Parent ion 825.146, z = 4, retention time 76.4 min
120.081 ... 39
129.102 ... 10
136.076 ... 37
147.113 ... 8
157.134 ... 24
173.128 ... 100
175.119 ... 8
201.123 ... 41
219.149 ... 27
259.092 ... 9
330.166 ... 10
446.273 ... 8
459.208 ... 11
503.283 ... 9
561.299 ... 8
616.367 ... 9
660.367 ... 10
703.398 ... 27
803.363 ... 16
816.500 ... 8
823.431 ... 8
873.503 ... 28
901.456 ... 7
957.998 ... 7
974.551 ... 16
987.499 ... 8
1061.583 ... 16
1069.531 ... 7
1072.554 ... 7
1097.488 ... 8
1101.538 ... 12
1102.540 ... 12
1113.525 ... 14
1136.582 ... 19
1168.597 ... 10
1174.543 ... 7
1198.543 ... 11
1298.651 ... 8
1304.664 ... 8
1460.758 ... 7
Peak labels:
| m/z | ion |
|---|---|
| 175.12 | y1 +R |
| 1097.49 | y9 |
| 1198.54 | y10 +T |
| 803.36 | y13 2+ +PFY |
| 1168.60 | b10-H2O |
| 157.13 | a2 |
| 120.08 | imm F |
| 136.08 | imm Y |
Sequences that fit: {"AIYDIERPDLITYEPFYTSGYDDKQER": 0.60, "other": 0.40}

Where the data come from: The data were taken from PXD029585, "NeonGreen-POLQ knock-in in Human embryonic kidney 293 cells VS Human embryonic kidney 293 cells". This sample is of Homo sapiens origin. Recorded for this sample: strain: HEK-293T; material: nuclear extract; extract: mNeonGreen-Trap immunoprecipitation. Enzyme used for proteolysis: trypsin. Which instrument and fragmentation? Orbitrap Exploris 480 and HCD.